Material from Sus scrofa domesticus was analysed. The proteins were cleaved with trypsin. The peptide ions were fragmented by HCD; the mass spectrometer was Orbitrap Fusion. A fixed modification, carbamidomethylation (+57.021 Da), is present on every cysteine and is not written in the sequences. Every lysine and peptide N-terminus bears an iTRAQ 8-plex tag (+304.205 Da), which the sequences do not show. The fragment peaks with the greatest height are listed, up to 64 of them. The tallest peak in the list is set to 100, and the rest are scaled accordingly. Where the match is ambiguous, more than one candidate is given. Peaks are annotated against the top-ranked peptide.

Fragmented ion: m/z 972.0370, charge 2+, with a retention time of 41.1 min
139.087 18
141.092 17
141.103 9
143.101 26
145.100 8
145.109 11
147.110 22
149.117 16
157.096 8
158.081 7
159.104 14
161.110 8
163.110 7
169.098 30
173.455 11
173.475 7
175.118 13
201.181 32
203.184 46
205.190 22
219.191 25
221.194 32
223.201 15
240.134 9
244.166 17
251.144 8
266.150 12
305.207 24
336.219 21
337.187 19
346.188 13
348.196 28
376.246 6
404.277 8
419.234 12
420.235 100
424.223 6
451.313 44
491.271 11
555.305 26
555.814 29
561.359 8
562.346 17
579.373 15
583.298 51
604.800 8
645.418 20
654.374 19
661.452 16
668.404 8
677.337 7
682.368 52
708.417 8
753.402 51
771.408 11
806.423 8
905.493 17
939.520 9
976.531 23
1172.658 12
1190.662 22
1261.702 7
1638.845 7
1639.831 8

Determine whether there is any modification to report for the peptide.
No modifications to list.

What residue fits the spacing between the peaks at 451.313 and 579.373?
Difference 128.060, in line with glutamine (Q) (residue mass 128.059).

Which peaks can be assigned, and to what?
b1 at 420.235, y1 at 451.313, a2 at 555.305, y2-18 at 561.359, y2-17 at 562.346, y2 at 579.373, b2 at 583.298, a3 at 654.374, b3 at 682.368, b4 at 753.402, y8-18 at 1172.658, y8 at 1190.662, y9 at 1261.702

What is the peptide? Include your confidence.
DYVAPTANLDQK
Probability: 99%

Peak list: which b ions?
b1, b2, b3 and b4.

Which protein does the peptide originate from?
Staphylococcal nuclease domain-containing protein (SND1, A0A8D1MXM2), residues 328 to 339 (other genes whose proteins hold it: 2).